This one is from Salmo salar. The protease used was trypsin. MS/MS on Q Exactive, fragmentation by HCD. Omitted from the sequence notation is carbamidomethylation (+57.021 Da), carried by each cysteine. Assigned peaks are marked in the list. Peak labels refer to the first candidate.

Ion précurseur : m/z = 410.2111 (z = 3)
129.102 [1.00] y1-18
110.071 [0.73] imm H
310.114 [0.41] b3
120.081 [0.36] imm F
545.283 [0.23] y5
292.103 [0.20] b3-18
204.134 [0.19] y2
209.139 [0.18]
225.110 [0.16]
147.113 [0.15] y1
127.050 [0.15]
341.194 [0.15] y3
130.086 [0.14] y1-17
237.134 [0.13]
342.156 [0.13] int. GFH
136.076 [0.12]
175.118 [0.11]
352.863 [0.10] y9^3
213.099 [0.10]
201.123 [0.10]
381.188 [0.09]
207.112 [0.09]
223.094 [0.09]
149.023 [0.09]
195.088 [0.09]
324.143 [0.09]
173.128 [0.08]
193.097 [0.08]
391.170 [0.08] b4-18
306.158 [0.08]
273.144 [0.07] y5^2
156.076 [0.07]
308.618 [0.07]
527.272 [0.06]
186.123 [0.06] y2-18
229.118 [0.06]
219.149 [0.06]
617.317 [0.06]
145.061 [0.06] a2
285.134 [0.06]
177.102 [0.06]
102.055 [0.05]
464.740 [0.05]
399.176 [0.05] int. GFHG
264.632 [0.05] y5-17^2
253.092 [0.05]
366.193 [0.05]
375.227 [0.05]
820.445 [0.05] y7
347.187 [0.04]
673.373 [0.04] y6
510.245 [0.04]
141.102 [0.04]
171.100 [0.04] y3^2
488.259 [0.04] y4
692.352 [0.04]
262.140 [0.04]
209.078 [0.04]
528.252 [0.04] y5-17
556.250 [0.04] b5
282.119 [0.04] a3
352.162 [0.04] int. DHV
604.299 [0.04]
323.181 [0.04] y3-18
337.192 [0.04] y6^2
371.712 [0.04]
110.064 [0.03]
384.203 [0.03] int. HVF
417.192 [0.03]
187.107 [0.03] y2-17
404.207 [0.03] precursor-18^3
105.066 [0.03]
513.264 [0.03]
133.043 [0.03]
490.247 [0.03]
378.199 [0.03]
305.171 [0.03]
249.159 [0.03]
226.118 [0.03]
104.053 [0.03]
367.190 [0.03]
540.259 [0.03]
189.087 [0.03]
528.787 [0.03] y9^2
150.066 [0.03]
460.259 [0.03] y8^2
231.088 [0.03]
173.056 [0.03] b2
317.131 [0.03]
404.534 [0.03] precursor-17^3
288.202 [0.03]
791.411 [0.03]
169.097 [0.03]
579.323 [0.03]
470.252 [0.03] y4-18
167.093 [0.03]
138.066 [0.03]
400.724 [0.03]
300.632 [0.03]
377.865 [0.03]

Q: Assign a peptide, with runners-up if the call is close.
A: GDHVFKGFHGK - 99%